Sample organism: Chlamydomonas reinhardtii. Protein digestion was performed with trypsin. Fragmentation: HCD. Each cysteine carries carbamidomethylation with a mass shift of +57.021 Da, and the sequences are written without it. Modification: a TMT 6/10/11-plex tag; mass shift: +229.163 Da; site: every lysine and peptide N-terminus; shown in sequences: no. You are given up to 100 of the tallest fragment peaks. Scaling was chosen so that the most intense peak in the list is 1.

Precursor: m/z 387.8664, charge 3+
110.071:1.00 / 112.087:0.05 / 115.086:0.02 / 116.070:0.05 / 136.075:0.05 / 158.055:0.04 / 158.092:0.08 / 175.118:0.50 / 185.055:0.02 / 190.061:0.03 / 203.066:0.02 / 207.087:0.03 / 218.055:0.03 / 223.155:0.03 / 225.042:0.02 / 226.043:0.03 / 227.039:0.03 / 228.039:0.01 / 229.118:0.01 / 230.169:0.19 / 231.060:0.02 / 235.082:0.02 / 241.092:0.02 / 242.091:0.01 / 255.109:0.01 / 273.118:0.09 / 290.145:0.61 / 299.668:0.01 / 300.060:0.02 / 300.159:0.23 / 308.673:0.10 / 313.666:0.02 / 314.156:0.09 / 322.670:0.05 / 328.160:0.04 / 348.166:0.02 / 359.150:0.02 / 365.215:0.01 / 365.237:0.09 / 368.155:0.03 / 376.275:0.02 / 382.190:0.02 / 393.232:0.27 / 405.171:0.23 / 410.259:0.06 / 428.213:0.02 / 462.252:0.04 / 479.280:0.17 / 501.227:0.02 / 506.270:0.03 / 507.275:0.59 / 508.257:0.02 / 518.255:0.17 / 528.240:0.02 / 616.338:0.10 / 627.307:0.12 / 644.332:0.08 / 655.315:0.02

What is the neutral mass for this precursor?
1160.577 Da, from (m/z − 1.00728) × 3.

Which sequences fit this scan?
* YNHLDDR [0.99]

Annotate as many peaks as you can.
mz,ion
175.118,y1
290.145,y2
405.171,y3
518.255,y4
655.315,y5
328.160,y5²⁺
393.232,b1
507.275,b2
644.332,b3
322.670,b3²⁺
158.092,y1-NH3
273.118,y2-NH3
501.227,y4-NH3
627.307,b3-NH3
313.666,b3-H2O²⁺
314.156,b3-NH3²⁺
428.213,b5-NH3²⁺
365.237,a1
479.280,a2
616.338,a3
382.190,precursor-NH3³⁺
203.066,internal DD-CO
229.118,internal LD
231.060,internal DD
110.071,immonium H
112.087,immonium R-NH3
136.075,immonium Y
230.169,whole tag

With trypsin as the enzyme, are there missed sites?
It has none.